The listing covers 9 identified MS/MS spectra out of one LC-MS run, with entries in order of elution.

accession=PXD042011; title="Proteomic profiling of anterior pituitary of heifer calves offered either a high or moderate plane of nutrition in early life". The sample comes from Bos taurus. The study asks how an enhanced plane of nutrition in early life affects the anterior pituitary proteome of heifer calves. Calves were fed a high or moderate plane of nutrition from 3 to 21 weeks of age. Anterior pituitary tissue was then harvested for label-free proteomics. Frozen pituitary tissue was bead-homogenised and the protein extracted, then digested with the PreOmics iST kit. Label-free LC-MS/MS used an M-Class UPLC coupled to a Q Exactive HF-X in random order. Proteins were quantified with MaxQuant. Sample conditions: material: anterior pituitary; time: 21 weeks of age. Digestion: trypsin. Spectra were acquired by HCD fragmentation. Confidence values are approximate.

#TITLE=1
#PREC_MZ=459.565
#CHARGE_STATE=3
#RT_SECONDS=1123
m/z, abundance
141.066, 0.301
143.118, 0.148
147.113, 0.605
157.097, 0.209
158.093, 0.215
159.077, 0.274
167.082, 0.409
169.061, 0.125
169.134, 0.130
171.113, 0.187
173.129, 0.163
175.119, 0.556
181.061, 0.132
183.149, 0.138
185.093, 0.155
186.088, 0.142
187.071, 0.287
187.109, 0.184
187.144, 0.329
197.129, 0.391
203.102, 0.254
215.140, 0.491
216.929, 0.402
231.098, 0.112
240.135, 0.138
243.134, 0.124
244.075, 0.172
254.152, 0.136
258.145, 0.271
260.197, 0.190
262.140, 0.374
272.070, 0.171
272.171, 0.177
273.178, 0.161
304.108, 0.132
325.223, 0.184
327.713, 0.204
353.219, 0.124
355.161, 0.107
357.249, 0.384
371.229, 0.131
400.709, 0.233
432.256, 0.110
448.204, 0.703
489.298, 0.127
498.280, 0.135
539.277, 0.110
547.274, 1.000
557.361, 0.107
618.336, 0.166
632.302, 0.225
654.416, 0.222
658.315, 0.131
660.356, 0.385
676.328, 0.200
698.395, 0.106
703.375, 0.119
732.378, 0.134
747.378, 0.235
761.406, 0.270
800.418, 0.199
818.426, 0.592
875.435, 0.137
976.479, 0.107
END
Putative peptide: LGETTQEEWKR
Confidence: 90%
Modified residues: none
Theoretical neutral mass: 1375.6732 Da
Cleavages seen: 9 of 10
Explained peaks: y(1) +R 175.119 | y(3) +WK 489.298 | y(4) +E 618.336 | y(5) +E 747.378 | y(6) +Q 875.435 | y(7) +T 976.479 | y(8)^2 +T 539.277 | y(10)^2 +GE 632.302 | b(2) +LG 171.113 | y(1)-17 158.093 | a(2) 143.118

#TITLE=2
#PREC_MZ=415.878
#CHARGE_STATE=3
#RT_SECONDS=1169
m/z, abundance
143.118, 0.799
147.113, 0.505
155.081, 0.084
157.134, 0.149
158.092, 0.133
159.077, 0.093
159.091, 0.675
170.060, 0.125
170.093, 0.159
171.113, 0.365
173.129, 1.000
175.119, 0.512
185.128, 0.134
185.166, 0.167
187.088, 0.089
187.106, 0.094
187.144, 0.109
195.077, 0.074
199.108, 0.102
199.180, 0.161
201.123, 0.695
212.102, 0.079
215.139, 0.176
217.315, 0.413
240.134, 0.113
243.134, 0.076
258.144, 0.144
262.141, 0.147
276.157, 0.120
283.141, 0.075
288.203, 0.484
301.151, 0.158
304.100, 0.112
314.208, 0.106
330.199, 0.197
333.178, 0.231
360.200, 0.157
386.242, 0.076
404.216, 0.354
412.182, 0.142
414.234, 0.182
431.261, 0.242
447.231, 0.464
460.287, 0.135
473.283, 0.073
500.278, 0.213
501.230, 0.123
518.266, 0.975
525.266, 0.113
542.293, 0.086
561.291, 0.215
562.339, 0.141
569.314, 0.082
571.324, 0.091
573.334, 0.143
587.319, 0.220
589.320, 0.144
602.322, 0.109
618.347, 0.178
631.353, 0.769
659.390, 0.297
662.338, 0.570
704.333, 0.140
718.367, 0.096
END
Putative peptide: KGDLQWNAGEK
Confidence: 99%
Modified residues: none
Theoretical neutral mass: 1244.6149 Da
Cleavages seen: 8 of 10
Explained peaks: y(1) +K 147.113 | y(2) +E 276.157 | y(3) +G 333.178 | y(4) +A 404.216 | y(5) +N 518.266 | y(6) +W 704.333 | b(3) +KGD 301.151 | b(4) +L 414.234 | b(5) +Q 542.293 | y(2)-18 258.144 | y(5)-17 501.230 | b(3)-18 283.141 | b(4)-17^2 199.108 | b(5)-17 525.266 | a(4) 386.242 | immonium W 159.091

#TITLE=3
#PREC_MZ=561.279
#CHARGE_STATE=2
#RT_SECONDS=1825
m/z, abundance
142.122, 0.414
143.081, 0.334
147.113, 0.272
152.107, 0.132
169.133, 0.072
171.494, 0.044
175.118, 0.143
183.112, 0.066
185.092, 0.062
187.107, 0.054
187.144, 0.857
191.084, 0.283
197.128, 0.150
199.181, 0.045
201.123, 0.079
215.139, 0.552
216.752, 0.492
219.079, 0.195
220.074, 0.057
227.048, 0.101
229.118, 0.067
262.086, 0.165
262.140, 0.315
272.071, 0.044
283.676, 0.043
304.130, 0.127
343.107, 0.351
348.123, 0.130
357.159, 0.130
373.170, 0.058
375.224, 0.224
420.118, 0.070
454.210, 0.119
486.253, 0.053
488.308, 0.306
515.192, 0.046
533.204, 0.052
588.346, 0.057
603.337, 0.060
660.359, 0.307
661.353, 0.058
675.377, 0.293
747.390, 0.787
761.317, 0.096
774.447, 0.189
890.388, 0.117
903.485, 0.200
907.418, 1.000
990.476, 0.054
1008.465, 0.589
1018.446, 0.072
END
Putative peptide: ITC(+57.02)SGDLLDK
Confidence: 99%
Modified residues: carbamidomethylation on C3
Theoretical neutral mass: 1120.5434 Da
Cleavages seen: 9 of 9
Explained peaks: y(1) +K 147.113 | y(2) +D 262.140 | y(3) +L 375.224 | y(4) +L 488.308 | y(5) +D 603.337 | y(6) +G 660.359 | y(7) +S 747.390 | y(8) +C(+57.02) 907.418 | y(8)^2 454.210 | y(9) +T 1008.465 | b(2) +IT 215.139 | y(8)-17 890.388 | b(2)-18 197.128 | b(3)-18 357.159 | a(2) 187.144 | int. DL-28 201.123 | int. DL 229.118 | int. TC(+57.02) 262.086 | int. SGDL 373.170 | int. C(+57.02)SGD 420.118

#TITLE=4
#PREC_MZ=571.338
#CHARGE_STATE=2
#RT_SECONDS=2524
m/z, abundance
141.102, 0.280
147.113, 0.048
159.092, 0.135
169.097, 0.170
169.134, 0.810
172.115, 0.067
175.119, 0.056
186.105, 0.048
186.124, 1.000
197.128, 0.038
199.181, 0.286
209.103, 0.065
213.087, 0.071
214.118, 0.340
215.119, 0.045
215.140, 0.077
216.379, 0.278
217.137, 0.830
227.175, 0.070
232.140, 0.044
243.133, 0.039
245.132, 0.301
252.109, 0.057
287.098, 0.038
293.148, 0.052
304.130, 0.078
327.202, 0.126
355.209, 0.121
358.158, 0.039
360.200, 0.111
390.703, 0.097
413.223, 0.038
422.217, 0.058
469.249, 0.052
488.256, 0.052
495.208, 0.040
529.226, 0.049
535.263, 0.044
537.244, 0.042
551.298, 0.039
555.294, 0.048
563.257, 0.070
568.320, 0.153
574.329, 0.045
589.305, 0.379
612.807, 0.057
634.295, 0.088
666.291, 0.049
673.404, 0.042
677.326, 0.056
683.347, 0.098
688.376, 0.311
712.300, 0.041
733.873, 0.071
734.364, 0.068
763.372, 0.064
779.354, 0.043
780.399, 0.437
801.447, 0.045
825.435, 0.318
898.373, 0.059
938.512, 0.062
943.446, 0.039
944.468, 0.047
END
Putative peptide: QLVQVASQLR
Confidence: 90%
Modified residues: none
Theoretical neutral mass: 1140.6615 Da
Cleavages seen: 4 of 9
Explained peaks: y(1) +R 175.119 | y(5) 574.329 | y(6) +V 673.404 | y(7) +Q 801.447

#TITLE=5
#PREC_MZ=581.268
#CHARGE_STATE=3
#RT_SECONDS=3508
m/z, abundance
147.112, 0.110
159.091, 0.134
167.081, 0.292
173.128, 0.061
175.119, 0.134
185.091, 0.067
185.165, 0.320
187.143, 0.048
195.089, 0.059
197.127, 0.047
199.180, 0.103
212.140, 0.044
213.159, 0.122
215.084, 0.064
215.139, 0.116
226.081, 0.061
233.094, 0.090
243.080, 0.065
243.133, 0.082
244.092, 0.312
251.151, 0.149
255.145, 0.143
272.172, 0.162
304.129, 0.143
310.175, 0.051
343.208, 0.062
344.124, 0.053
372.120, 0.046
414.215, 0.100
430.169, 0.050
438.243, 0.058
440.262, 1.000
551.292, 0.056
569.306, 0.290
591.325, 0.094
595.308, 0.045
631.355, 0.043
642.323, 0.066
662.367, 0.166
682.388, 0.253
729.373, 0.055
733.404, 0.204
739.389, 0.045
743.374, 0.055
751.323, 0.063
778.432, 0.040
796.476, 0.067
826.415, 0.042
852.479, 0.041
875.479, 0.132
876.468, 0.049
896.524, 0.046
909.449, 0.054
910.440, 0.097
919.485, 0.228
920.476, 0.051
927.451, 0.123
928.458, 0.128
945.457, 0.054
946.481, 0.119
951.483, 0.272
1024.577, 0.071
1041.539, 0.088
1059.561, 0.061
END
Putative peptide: EMENYEAPFHYLAK
Confidence: 90%
Modified residues: none
Theoretical neutral mass: 1740.7818 Da
Cleavages seen: 4 of 13
Explained peaks: y(1) +K 147.112 | y(5) 631.355 | y(6) +F 778.432 | y(7) +P 875.479 | y(7)^2 438.243 | b(2)-18 243.080 | b(3)-18 372.120 | a(2) 233.094
Probably co-isolated: IHYLDTTTLIEPAPR, 3+, precursor 580.65. Ions: y(1) 175.119 | b(2) 251.151 | y(2) 272.172 | y(3) 343.208 | b(3) 414.215 | y(4) 440.262 | y(5) 569.306 | b(5) 642.323 | y(6) 682.388 | b(6) 743.374 | y(8) 896.524

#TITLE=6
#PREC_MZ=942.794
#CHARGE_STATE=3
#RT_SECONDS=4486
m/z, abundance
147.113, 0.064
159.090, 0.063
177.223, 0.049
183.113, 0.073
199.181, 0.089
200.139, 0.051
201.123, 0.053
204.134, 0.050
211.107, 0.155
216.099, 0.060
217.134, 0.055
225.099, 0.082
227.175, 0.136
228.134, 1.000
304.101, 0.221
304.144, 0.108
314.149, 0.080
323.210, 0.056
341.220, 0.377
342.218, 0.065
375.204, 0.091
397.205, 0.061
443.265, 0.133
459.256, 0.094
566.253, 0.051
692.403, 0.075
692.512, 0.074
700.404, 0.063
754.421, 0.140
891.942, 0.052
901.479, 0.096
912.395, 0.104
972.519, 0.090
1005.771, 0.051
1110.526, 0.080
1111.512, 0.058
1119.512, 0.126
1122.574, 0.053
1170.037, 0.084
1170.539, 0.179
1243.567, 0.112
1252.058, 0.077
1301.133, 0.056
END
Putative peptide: LNLFTTDEEEEQAALTRPEELSYK
Confidence: 90%
Modified residues: none
Theoretical neutral mass: 2825.3607 Da
Cleavages seen: 7 of 23
Explained peaks: y(1) +K 147.113 | y(3) +SY 397.205 | y(9) 1122.574 | y(19)^2 1119.512 | y(20)^2 +T 1170.037 | y(21)^2 +F 1243.567 | b(2) +LN 228.134 | b(3) +L 341.220 | y(19)-18^2 1110.526 | b(2)-17 211.107 | b(3)-18 323.210 | a(2) 200.139 | int. LS-18 183.113 | int. LS 201.123 | y(20)^2+i 1170.539

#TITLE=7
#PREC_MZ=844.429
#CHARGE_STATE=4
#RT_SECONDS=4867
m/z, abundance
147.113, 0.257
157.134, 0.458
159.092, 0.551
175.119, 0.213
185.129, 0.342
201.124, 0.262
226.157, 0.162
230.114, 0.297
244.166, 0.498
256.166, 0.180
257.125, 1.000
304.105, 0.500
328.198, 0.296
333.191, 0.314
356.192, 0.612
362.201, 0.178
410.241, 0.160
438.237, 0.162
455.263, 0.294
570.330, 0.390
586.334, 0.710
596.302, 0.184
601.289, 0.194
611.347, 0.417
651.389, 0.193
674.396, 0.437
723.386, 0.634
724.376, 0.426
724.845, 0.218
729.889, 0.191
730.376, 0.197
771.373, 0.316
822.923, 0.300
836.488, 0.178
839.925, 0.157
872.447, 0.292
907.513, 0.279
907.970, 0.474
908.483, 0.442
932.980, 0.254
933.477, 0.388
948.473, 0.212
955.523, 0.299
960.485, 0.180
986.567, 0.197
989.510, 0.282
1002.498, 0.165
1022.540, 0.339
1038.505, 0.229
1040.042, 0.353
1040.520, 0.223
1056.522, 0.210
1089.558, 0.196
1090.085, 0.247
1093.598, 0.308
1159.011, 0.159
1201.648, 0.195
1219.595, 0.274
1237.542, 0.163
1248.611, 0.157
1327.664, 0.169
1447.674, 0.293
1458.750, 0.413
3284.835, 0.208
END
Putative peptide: ALAYQHSPSTYIDLAVDEHGLWAIHSGPGIR
Confidence: 99%
Modified residues: none
Theoretical neutral mass: 3373.6844 Da
Cleavages seen: 15 of 30
Explained peaks: y(1) +R 175.119 | y(6) 586.334 | y(7) +H 723.386 | y(7)^2 362.201 | y(8) +I 836.488 | y(9) +A 907.513 | y(10) +W 1093.598 | y(15)^2 822.923 | y(16)^2 +V 872.447 | y(17)^2 +A 907.970 | y(28)^3 1040.520 | b(2) +AL 185.129 | b(3) +A 256.166 | b(7) 771.373 | b(10) +PST 1056.522 | b(11) +Y 1219.595 | b(13) +ID 1447.674 | y(3)-17 328.198 | y(18)-18^2 955.523 | b(10)-18 1038.505 | b(11)-18^2 601.289 | a(2) 157.134 | precursor-18^4 839.925 | immonium W 159.092

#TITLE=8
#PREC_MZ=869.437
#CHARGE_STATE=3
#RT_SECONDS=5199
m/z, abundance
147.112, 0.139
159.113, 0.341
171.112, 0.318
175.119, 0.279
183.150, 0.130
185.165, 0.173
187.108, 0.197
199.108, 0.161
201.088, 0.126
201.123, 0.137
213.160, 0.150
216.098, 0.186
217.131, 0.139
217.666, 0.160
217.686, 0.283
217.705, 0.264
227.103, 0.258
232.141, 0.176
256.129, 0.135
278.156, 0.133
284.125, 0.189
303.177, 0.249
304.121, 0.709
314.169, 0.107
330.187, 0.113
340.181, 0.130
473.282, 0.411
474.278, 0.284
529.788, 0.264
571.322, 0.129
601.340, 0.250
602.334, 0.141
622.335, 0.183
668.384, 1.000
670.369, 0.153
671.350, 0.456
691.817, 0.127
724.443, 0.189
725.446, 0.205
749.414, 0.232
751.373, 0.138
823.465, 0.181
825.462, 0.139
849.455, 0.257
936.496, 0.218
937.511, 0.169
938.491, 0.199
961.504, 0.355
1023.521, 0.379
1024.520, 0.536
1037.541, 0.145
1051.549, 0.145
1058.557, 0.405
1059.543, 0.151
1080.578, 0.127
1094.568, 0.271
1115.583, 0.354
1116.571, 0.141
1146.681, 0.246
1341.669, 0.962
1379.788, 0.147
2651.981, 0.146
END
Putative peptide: SVSFSSQLTTNIPEGPPIENYIGR
Confidence: 90%
Modified residues: none
Theoretical neutral mass: 2605.3024 Da
Cleavages seen: 9 of 23
Explained peaks: y(1) +R 175.119 | y(2) +G 232.141 | y(5) +NYI 622.335 | y(6) +E 751.373 | y(8) +PI 961.504 | y(9) +P 1058.557 | y(9)^2 529.788 | y(10) +G 1115.583 | y(12) +PE 1341.669 | y(12)^2 671.350 | b(2) +SV 187.108 | b(3)-18 256.129 | a(2) 159.113 | int. PEG 284.125

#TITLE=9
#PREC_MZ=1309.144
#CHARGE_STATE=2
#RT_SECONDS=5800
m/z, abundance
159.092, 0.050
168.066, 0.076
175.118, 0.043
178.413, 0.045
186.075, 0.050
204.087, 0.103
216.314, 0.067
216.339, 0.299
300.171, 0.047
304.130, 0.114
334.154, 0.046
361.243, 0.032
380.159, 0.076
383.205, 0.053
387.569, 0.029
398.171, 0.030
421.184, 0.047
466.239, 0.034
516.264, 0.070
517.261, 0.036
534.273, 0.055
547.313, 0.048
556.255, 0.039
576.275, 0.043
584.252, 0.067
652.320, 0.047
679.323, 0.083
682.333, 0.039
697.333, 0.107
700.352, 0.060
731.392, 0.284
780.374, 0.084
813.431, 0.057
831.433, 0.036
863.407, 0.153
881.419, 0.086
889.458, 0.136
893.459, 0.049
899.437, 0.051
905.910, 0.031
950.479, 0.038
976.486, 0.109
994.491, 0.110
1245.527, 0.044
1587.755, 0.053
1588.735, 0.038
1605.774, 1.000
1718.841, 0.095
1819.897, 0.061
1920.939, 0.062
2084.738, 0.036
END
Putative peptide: YSFWLTTIPEQSFQGTPSADTLK
Confidence: 90%
Modified residues: none
Theoretical neutral mass: 2616.2748 Da
Cleavages seen: 10 of 22
Explained peaks: y(3) +TLK 361.243 | y(5) +AD 547.313 | y(7) +PS 731.392 | y(9) +GT 889.458 | y(15) 1605.774 | y(16) +I 1718.841 | y(17) +T 1819.897 | y(18) +T 1920.939 | b(3) +YSF 398.171 | b(4) +W 584.252 | b(5) +L 697.333 | b(7) +TT 899.437 | y(15)-18 1587.755 | y(15)-17 1588.735 | b(3)-18 380.159 | b(5)-18 679.323 | b(6)-18 780.374 | b(7)-18 881.419 | b(8)-18 994.491 | a(4) 556.255 | int. WL 300.171 | int. FW 334.154 | int. SFW 421.184 | int. SFWL 534.273 | immonium W 159.092